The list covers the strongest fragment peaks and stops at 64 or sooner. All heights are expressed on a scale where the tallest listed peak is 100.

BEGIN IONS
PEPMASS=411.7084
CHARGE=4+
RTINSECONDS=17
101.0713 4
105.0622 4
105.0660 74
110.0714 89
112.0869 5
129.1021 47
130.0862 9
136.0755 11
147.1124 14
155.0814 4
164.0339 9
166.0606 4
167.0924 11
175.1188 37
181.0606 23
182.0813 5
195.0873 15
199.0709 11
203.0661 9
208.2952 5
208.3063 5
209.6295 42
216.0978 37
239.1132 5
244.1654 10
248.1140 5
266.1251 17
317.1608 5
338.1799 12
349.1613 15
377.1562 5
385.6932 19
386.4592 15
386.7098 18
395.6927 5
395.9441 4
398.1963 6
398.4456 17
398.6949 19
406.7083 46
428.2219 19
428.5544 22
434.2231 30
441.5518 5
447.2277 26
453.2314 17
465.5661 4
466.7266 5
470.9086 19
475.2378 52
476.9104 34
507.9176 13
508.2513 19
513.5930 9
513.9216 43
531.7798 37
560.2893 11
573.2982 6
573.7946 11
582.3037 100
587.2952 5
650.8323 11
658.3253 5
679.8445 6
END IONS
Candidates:
1) SQAGHTLHHQESRR - 99%
Formula: C66H106N28O22
Monoisotopic mass: 1642.8036 Da
Precursor error: +0.5 ppm
Share of listed intensity explained: 54%
Bond coverage: 10 of 13
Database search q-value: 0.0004
Source protein: Plakophilin-2 (PKP2, Q99959)
Protein positions: 172-185
Observed mass: 1642.804 Da
Peak labels:
| m/z | ion |
|---|---|
| 101.0713 | immonium Q |
| 110.0714 | immonium H |
| 112.0869 | immonium R-NH3 |
| 167.0924 | int(GH-CO) |
| 175.1188 | y1 |
| 195.0873 | int(GH) |
| 199.0709 | b2-NH3 |
| 209.6295 | y3^2 |
| 216.0978 | b2 |
| 239.1132 | int(HT) |
| 266.1251 | int(HQ) |
| 317.1608 | y7^3 |
| 338.1799 | y5^2 |
| 398.1963 | y6-NH3^2 |
| 406.7083 | y6^2 |
| 434.2231 | y10^3 |
| 453.2314 | y11^3 |
| 466.7266 | y7-NH3^2 |
| 475.2378 | y7^2 |
| 476.9104 | y12^3 |
| 531.7798 | y8^2 |
| 573.2982 | y9-H2O^2 |
| 573.7946 | y9-NH3^2 |
| 582.3037 | y9^2 |
| 650.8323 | y10^2 |
| 658.3253 | y5-NH3 |

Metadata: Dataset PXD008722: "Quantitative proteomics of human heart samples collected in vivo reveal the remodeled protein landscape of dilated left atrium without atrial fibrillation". The biological source of the sample is Homo sapiens. Protein cleavage by trypsin. Note that the data were acquired on Q Exactive with HCD fragmentation.